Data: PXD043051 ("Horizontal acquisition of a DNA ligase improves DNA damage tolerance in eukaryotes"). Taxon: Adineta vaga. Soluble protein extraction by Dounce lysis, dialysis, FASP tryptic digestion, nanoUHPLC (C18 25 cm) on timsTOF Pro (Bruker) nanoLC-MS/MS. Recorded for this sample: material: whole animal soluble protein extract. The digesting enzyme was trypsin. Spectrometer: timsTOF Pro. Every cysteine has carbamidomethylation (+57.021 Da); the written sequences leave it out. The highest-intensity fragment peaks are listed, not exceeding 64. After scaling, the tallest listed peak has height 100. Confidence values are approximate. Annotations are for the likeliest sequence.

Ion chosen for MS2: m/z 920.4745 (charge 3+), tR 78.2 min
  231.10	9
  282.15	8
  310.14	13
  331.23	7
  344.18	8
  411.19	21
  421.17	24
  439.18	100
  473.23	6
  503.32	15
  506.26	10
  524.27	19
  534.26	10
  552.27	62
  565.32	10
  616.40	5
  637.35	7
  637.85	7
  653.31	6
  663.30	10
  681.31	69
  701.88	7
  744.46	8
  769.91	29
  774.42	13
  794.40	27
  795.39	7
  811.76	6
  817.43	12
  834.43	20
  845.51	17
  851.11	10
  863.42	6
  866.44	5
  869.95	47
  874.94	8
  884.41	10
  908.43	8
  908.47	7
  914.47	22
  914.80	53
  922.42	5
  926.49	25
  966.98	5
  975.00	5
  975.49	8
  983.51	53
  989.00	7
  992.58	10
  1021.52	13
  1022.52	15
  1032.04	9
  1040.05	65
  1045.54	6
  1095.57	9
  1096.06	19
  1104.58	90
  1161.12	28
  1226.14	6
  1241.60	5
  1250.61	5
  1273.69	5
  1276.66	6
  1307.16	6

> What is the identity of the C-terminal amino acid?
Lysine (K)

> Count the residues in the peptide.
Number of residues: 25.

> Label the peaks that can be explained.
231.10 int TE, 282.15 a3, 310.14 b3, 331.23 y3, 344.18 int TEL, 411.19 a4, 421.17 b4-H2O, 439.18 b4, 473.23 int TELE, 503.32 y5, 524.27 a5, 534.26 b5-H2O, 552.27 b5, 565.32 y10++, 616.40 y6, 637.35 y12++, 637.85 y12++ iso1, 653.31 a6, 663.30 b6-H2O, 681.31 b6, 744.46 y7, 769.91 y14++, 794.40 b7, 817.43 y22+++, 834.43 y15++, 845.51 y8, 851.11 y23+++, 869.95 y16++, 884.41 b16++, 908.43 b8, 914.47 p-H2O+++, 914.80 p-NH3+++, 926.49 y17++, 975.00 y18-NH3++, 983.51 y18++, 992.58 y9, 1021.52 b9, 1022.52 b9 iso1, 1040.05 y19++, 1095.57 y20-H2O++, 1096.06 y20-NH3++, 1104.58 y20++, 1161.12 y21++, 1241.60 b23-H2O++, 1250.61 b23++, 1273.69 y12, 1307.16 b24++

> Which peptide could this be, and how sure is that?
[-17.0265]-QPTELELNIAEHQGSHFTQIATALK (0.99)